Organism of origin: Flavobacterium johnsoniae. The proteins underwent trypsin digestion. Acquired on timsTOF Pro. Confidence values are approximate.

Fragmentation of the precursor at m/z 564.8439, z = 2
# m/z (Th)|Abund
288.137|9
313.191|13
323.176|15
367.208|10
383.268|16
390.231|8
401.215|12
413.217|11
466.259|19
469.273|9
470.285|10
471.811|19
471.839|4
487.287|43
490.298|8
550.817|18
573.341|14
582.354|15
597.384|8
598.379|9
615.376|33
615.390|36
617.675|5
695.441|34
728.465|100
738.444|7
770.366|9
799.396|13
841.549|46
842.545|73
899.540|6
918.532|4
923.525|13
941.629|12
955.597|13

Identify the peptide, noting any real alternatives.
* GMVIIKPGSVK, 0.99

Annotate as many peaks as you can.
390.231 y4 | 487.287 y5 | 615.376 y6 | 728.465 y7 | 841.549 y8 | 288.137 b3 | 401.215 b4 | 469.273 y5-H2O | 313.191 b6-NH3(2+)

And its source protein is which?
Elongation factor Tu (tuf, A5FIJ9), residues 291 to 301.

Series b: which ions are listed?
b3 and b4.